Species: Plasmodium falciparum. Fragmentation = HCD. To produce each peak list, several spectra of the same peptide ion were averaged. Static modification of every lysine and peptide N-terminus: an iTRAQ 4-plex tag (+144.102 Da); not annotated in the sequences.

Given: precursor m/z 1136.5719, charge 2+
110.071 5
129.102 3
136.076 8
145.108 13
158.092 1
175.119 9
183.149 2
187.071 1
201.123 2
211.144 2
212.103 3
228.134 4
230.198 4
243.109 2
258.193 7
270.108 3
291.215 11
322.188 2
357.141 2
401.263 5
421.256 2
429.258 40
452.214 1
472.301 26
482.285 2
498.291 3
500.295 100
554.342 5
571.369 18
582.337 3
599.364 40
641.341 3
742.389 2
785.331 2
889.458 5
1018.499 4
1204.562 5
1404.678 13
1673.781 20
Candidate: IGNAVPGDSIGEEFTGYVFR
Reliability: near certain
Chemical formula: C100[13C]3H154N25[15N]O32; Theoretical neutral mass: 2271.1293 Da; Share of listed intensity explained: 89%; Bonds covered: 13 of 19; Order taken from the database: G2-N3, P6-D8, S9-I10, G11-E12, G16-Y17
Peak identities: 175.119: y1 +R, 322.188: y2 +F, 421.256: y3 +V, 641.341: y5 +GY, 742.389: y6 +T, 889.458: y7 +F, 1018.499: y8 +E, 1204.562: y10 +GE, 1404.678: y12 +SI, 1673.781: y15 +PGD, 258.193: b1 +I, 429.258: b3 +GN, 500.295: b4 +A, 599.364: b5 +V, 158.092: y1-NH3, 482.285: b4-H2O, 582.337: b5-NH3, 230.198: a1, 401.263: a3, 472.301: a4, 571.369: a5, 187.071: internal GE, 201.123: internal SI, 243.109: internal GNA, 270.108: internal PGD, 357.141: internal PGDS, 136.076: imm. Y, 145.108: tag ion